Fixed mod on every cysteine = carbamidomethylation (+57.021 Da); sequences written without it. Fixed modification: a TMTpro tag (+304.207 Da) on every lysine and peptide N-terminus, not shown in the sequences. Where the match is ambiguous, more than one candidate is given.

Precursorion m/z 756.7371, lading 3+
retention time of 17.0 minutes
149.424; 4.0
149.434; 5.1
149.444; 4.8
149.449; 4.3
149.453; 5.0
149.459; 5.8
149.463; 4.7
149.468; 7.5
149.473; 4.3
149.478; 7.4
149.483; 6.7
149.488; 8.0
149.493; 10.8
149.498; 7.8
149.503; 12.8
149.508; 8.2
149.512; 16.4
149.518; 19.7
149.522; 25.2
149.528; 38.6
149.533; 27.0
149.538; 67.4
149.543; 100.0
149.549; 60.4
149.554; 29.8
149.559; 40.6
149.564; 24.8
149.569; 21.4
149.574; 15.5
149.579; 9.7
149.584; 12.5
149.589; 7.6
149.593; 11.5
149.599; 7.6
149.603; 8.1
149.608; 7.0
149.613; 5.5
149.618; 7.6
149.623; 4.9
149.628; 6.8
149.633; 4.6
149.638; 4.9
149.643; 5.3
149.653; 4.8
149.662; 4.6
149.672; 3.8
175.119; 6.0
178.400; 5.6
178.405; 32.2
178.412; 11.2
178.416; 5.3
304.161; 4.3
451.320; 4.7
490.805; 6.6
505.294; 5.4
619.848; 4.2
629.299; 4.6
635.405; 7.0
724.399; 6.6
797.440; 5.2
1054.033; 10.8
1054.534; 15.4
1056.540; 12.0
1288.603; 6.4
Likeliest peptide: KQDEEINQIEEER (high, 90%)
Precursor error: +0.2 ppm | Cleavages seen: 5 of 12 | From protein: SH2 domain-containing protein 4A (SH2D4A, Q9H788) | Organism: Homo sapiens | Observed mass: 2267.189 Da | Order not fixed by the main ion series: K1-D3, I6-Q8, I9-E11
What each peak is: y1 at 175.119, y2 at 304.161, b3++ at 490.805, b5++ at 619.848, b7-H2O++ at 724.399, b8++ at 797.440, y10 at 1288.603

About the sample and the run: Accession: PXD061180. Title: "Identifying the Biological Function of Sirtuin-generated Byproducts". The sample was sourced from Homo sapiens. Sample details: strain: HCT116; material: cell lysate; extract: soluble fraction after 48-58 °C heat gradient; multiplexed treatments: water control, O-acetyl-ADP-ribose, ADP-ribose, nicotinamide, NAD, AMP (1 mM each). enzyme=trypsin. Mass spectrometer Orbitrap Fusion Lumos, fragmentation HCD.